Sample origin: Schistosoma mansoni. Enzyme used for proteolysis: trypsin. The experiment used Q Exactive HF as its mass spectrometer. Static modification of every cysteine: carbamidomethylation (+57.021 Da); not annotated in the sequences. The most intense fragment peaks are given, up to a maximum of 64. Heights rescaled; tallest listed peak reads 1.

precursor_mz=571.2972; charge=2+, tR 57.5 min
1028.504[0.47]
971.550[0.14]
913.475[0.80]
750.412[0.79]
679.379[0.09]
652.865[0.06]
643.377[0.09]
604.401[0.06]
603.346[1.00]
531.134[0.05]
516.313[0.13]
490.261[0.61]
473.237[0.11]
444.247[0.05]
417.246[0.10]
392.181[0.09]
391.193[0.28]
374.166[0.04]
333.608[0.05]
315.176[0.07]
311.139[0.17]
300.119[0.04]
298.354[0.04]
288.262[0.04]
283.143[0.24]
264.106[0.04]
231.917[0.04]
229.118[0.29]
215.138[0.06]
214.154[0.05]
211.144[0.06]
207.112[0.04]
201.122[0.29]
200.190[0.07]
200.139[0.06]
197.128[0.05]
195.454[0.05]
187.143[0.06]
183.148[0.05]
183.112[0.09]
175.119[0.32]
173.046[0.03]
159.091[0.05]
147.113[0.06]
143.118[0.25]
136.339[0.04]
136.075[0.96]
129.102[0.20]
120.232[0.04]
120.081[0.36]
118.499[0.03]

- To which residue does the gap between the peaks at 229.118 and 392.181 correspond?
  The step is 163.063; tyrosine (Y) has residue mass 163.063 and matches it.

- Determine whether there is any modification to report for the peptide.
  No reportable modification.

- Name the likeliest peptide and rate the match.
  {"LDYFLVSER": "99%"}

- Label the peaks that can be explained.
  y(5) 603.346, immonium Y 136.075, y(7) 913.475, y(6) 750.412, y(4) 490.261, y(8) 1028.504, immonium F 120.081, y(1) 175.119, b(2) 229.118, a(2) 201.122, y(3) 391.193, int(YF-CO) 283.143, int(YF) 311.139, y(4)-NH3 473.237, b(3) 392.181

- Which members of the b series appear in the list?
  b2 and b3.

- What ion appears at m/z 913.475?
  The ion at m/z 913.475 is y(7), corresponding to the last 7 residues (YFLVSER), charge 1+.